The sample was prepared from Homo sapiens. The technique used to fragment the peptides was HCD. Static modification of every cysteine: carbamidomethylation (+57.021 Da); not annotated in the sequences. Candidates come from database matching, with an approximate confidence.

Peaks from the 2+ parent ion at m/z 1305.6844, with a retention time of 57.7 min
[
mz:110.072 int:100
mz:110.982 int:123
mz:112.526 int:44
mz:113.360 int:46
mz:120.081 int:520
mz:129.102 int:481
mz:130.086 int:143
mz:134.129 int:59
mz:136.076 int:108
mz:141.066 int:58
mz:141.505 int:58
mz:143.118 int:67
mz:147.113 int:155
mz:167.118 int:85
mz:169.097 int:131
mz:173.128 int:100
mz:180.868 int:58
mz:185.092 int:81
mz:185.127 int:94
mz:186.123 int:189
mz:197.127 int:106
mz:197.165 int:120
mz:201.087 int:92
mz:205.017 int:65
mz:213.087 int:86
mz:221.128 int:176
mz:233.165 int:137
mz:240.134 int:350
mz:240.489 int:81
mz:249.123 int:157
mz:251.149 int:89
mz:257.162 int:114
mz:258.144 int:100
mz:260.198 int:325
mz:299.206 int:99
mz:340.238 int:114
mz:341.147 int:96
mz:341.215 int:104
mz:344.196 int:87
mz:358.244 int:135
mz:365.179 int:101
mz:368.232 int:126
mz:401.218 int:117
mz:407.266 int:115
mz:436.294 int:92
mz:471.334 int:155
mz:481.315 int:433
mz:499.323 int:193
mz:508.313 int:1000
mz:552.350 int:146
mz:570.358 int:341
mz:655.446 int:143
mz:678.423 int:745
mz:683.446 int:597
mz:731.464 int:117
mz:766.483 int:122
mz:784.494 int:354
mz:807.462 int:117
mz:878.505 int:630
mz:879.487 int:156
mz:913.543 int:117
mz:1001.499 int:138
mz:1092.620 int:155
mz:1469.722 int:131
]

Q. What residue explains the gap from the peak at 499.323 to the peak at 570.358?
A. Taking the difference yields 71.035, in agreement with alanine (A), residue mass 71.037.

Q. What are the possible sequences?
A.
1) KGTVLALTENNFDDTIAEGITFIK (confidence 99%)

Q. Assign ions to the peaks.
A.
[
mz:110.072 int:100 unassigned
mz:110.982 int:123 unassigned
mz:112.526 int:44 unassigned
mz:113.360 int:46 unassigned
mz:120.081 int:520 Imm-F
mz:129.102 int:481 y1-18
mz:130.086 int:143 y1-17
mz:134.129 int:59 unassigned
mz:136.076 int:108 unassigned
mz:141.066 int:58 unassigned
mz:141.505 int:58 unassigned
mz:143.118 int:67 unassigned
mz:147.113 int:155 y1
mz:167.118 int:85 unassigned
mz:169.097 int:131 b2-17
mz:173.128 int:100 unassigned
mz:180.868 int:58 unassigned
mz:185.092 int:81 unassigned
mz:185.127 int:94 internal LA
mz:186.123 int:189 b2
mz:197.127 int:106 unassigned
mz:197.165 int:120 unassigned
mz:201.087 int:92 internal AE
mz:205.017 int:65 unassigned
mz:213.087 int:86 unassigned
mz:221.128 int:176 internal TF-28
mz:233.165 int:137 unassigned
mz:240.134 int:350 internal GTV-18
mz:240.489 int:81 unassigned
mz:249.123 int:157 internal TF
mz:251.149 int:89 unassigned
mz:257.162 int:114 unassigned
mz:258.144 int:100 internal GTV
mz:260.198 int:325 y2
mz:299.206 int:99 unassigned
mz:340.238 int:114 unassigned
mz:341.147 int:96 unassigned
mz:341.215 int:104 unassigned
mz:344.196 int:87 unassigned
mz:358.244 int:135 unassigned
mz:365.179 int:101 unassigned
mz:368.232 int:126 b4-18
mz:401.218 int:117 unassigned
mz:407.266 int:115 y3
mz:436.294 int:92 unassigned
mz:471.334 int:155 unassigned
mz:481.315 int:433 b5-18
mz:499.323 int:193 b5
mz:508.313 int:1000 y4
mz:552.350 int:146 b6-18
mz:570.358 int:341 b6
mz:655.446 int:143 unassigned
mz:678.423 int:745 y6
mz:683.446 int:597 b7
mz:731.464 int:117 unassigned
mz:766.483 int:122 b8-18
mz:784.494 int:354 b8
mz:807.462 int:117 y7
mz:878.505 int:630 y8
mz:879.487 int:156 unassigned
mz:913.543 int:117 b9
mz:1001.499 int:138 unassigned
mz:1092.620 int:155 y10
mz:1469.722 int:131 unassigned
]

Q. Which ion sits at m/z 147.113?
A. The signal at m/z 147.113 corresponds to y1, namely the last residue (K), charge 1+.

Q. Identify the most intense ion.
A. m/z 508.313 is identified as y4, representing the last 4 residues (TFIK), charge 1+.

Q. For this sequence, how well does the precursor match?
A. Error in ppm: -1.8 (calculated m/z 1305.6867).

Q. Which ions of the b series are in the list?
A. b2, b5, b6, b7, b8 and b9.